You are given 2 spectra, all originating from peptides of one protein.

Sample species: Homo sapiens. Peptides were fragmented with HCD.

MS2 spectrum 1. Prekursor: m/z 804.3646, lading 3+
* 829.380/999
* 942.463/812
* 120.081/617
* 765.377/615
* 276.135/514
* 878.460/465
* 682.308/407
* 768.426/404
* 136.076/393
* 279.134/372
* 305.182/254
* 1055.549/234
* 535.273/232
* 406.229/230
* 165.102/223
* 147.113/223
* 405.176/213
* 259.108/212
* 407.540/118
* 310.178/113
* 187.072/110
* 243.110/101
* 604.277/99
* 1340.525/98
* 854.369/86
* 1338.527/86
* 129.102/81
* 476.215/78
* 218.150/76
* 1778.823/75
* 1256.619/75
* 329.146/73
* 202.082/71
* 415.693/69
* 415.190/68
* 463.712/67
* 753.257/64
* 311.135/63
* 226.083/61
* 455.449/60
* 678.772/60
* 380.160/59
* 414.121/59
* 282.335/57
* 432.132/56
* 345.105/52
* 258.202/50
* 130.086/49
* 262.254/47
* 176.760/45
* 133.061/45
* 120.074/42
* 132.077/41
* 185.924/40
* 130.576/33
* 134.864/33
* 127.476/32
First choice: FQEAQSYADDNSLLFM[Oxidation]ETSAK (prob. 99%)
Annotated peaks: 120.081 = immonium F | 129.102 = y(1)-H2O | 130.086 = y(1)-NH3 | 136.076 = immonium Y | 147.113 = y(1) | 187.072 = int AD | 202.082 = int NS | 218.150 = y(2) | 259.108 = b(2)-NH3 | 276.135 = b(2) | 305.182 = y(3) | 311.135 = int QEA-H2O | 329.146 = int QEA | 345.105 = int DDN | 405.176 = b(3) | 406.229 = y(4) | 415.190 = y(7)^2 | 415.693 = y(7)^2 13C | 476.215 = b(4) | 535.273 = y(5) | 604.277 = b(5) | 682.308 = y(6) | 765.377 = y(7)-CH4SO | 829.380 = y(7) | 854.369 = b(7) | 878.460 = y(8)-CH4SO | 942.463 = y(8) | 1055.549 = y(9) | 1256.619 = y(11) | 1338.527 = b(12)-H2O

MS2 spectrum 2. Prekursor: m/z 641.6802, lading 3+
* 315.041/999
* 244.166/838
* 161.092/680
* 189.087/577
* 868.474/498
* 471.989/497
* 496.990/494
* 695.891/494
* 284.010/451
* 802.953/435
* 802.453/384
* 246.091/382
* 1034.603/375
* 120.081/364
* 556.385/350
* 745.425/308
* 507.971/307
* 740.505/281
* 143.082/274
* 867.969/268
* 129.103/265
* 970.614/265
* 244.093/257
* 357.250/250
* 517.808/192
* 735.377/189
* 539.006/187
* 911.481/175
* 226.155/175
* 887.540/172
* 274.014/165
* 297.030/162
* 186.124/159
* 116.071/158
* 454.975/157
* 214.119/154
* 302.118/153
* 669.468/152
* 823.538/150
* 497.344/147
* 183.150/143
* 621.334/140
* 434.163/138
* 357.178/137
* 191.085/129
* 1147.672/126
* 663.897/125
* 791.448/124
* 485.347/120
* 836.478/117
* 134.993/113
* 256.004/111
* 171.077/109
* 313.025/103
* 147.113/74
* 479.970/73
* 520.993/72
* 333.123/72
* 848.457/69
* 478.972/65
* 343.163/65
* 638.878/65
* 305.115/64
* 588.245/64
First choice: TSMNVNEIFM[Oxidation]AIAKKLP (prob. 90%)
Annotated peaks: 116.071 = y(1) | 120.081 = immonium F | 161.092 = a(2) | 171.077 = b(2)-H2O | 189.087 = b(2) | 302.118 = b(3)-H2O | 333.123 = int SMN | 343.163 = int VNE | 357.178 = int NEI | 357.250 = y(3) | 485.347 = y(4) | 517.808 = y(9)^2 | 556.385 = y(5) | 638.878 = y(11)^2 | 663.897 = y(12)-CH4SO^2 | 669.468 = y(6) | 695.891 = y(12)^2 | 740.505 = y(7) | 745.425 = y(13)^2 | 802.453 = y(14)^2 | 802.953 = y(14)^2 13C | 823.538 = y(8)-CH4SO | 867.969 = y(15)^2 | 868.474 = y(15)^2 13C | 887.540 = y(8) | 911.481 = y(16)^2 | 970.614 = y(9)-CH4SO | 1034.603 = y(9)

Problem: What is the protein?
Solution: Ras-related protein Rab-5A (RAB5A, P20339).

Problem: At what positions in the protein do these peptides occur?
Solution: FQEAQSYADDNSLLFMETSAK (145-165), TSMNVNEIFMAIAKKLP (166-182).

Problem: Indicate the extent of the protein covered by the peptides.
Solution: A total of 38 of 215 residues (18%).